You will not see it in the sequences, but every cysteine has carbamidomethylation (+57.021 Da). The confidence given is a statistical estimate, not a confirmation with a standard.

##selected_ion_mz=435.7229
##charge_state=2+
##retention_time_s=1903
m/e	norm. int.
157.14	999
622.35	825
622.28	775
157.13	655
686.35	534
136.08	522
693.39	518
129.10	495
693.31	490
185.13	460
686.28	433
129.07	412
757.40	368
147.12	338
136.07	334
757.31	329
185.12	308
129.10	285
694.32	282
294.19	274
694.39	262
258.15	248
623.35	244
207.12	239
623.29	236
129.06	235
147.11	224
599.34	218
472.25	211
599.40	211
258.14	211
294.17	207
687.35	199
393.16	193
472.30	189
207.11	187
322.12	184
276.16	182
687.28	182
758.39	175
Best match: LASSM[+15.9949]AFK
Assignment confidence: secure, 99%
Chemical formula: C38H63N9O12S | Mass error: -0.5 ppm | Bonds covered: 5 of 7 | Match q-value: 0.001 | Observed mass: 869.431 Da | Stretches of unproven order: S4-A6
Interpreted peaks: 129.10 -> y1-H2O, 147.12 -> y1, 157.14 -> a2, 185.13 -> b2, 276.16 -> y2-H2O, 294.19 -> y2, 599.34 -> y5, 686.35 -> y6, 687.28 -> y6 isotope, 757.40 -> y7, 758.39 -> y7 isotope

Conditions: Proteins were subjected to digestion with trypsin. Instrument for these spectra: Orbitrap Fusion Lumos. Low-resolution MS/MS; allow 0.5 m/z on fragment masses.